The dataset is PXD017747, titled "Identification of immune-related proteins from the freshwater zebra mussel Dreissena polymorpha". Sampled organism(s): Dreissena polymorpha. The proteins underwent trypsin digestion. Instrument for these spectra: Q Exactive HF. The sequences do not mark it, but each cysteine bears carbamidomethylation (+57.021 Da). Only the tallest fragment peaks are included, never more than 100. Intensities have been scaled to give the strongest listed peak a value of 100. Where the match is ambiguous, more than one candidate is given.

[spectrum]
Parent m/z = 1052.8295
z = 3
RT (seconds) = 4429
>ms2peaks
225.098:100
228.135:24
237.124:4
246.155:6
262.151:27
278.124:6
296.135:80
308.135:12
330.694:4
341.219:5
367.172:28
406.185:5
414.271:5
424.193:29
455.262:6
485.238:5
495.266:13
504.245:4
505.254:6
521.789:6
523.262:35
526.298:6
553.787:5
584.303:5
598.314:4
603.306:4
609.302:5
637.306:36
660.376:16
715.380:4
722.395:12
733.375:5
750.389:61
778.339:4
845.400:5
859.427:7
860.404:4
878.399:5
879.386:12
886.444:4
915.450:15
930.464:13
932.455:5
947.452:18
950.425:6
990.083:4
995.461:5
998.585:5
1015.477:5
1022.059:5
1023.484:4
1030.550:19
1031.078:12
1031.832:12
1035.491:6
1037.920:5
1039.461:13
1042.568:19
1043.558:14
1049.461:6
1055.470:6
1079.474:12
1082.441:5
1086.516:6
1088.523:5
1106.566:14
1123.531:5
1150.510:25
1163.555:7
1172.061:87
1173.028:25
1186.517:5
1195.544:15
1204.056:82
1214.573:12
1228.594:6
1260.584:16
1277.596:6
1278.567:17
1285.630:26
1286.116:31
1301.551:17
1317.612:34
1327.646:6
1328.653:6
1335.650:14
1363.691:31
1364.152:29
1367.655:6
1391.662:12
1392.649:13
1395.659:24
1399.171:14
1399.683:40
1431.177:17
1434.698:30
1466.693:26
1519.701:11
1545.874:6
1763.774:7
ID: SHAAGVNIPAETDETEAEIDAM[+15.9949]IDRLESR [0.90]
Modifications: oxidation on M22 | Molecular formula: C129H210N38O52S | Theoretical neutral mass: 3155.4677 Da | Mass error: -0.3 ppm | Measured neutral mass: 3155.467 Da | Residues whose order the peaks leave open: S1-H2, P9-D13, T15-D20, A21-D24, R25-E27, S28-R29
Interpreted peaks: y2 (262.151) | y5 (660.376) | y5 2+ (330.694) | y9 (1106.566) | y9 2+ (553.787) | y16 2+ (947.452) | y21 2+ (1204.056) | y22 2+ (1260.584) | y23 2+ (1317.612) | y25 2+ (1395.659) | y26 2+ (1431.177) | y27 2+ (1466.693) | b2 (225.098) | b3 (296.135) | b4 (367.172) | b5 (424.193) | b6 (523.262) | b7 (637.306) | b8 (750.389) | b14 (1392.649) | y9-CH4SO (1042.568) | y9-CH4SO 2+ (521.789) | y16-CH4SO 2+ (915.450) | y21-NH3 2+ (1195.544) | y22-CH4SO 2+ (1228.594) | y26-CH4SO 2+ (1399.171) | y27-CH4SO 2+ (1434.698) | b3-H2O (278.124) | b5-H2O (406.185) | b6-H2O (505.254) | a6 (495.266) | a8 (722.395) | internal-NI (228.135) | y26-CH4SO 2+ iso1 (1399.683)